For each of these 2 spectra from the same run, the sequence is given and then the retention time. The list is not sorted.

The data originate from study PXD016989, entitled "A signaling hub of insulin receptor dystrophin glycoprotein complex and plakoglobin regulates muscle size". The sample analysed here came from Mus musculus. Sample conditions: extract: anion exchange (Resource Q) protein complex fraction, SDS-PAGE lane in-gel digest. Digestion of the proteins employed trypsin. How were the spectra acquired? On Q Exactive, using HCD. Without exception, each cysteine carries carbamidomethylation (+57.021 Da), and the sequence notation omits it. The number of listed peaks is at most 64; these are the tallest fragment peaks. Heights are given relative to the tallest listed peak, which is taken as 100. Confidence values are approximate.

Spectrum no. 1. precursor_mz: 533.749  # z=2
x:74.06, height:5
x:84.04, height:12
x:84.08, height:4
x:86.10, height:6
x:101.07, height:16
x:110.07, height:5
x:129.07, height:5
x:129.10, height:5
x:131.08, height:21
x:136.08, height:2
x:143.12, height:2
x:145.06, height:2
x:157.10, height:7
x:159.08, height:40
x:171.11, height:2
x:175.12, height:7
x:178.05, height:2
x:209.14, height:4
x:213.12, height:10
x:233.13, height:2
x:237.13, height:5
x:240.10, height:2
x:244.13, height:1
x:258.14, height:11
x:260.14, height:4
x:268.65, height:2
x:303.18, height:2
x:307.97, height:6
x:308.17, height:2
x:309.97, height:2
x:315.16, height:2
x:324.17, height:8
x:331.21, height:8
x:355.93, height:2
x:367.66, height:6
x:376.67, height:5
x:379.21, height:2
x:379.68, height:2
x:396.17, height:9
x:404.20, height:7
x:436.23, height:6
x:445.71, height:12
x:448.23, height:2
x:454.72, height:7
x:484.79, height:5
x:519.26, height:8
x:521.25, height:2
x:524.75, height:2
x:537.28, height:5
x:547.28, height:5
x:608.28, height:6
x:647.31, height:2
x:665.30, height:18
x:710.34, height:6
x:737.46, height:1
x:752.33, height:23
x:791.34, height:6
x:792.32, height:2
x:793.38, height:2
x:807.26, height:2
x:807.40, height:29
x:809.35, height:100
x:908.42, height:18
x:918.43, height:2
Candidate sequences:
#1 SAVGSGSW(diox)QR (confidence 0.90)
Peak labels:
ion	m/z
Q-17 immonium	84.04
Q immonium	101.07
internal-VG-28	129.10
a2	131.08
internal-AV-28	143.12
internal-GS	145.06
internal-VG	157.10
b2	159.08
internal-AV	171.11
y1	175.12
internal-VGS	244.13
b3	258.14
y2	303.18
b4	315.16
y6-18^2	367.66
y6^2	376.67
y7-18^2	396.17
y8-18^2	445.71
y8^2	454.72
y3	521.25
parent-18^2	524.75
y4	608.28
y5	665.30
y6	752.33
y7-18	791.34
y7-17	792.32
y7	809.35
y8	908.42
RT: 30.6 min

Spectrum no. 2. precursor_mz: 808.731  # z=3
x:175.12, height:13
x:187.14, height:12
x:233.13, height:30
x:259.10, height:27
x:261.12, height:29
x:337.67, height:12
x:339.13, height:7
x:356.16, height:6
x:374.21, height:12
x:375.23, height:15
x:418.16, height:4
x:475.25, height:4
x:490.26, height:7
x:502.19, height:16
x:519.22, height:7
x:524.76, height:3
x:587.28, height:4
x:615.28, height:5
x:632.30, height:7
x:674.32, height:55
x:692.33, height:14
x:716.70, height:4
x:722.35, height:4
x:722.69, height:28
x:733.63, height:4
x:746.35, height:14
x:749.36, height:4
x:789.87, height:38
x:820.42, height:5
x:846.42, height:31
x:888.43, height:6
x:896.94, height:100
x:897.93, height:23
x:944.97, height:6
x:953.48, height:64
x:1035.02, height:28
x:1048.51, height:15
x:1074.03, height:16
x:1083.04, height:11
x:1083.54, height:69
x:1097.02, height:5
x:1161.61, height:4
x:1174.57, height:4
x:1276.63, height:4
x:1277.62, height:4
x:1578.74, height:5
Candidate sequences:
#1 SGNPYITLSSQDINNKW(ox)DTVR (confidence 0.90)
Peak labels:
ion	m/z
y1	175.12
internal-PY-28	233.13
b3	259.10
internal-PY	261.12
y5-18^2	337.67
b4-17	339.13
b4	356.16
internal-PYI	374.21
y3	375.23
internal-SSQD	418.16
internal-PYIT	475.25
y4	490.26
b5-17	502.19
b5	519.22
y8^2	524.76
b6-17	615.28
b6	632.30
y5-18	674.32
y5	692.33
y12^2	746.35
y13^2	789.87
y6	820.42
y14^2	846.42
y15-17^2	888.43
y15^2	896.94
y16-17^2	944.97
y16^2	953.48
y17^2	1035.02
y8	1048.51
y18^2	1083.54
y9	1161.61
y10	1276.63
y13	1578.74
RT: 53.5 min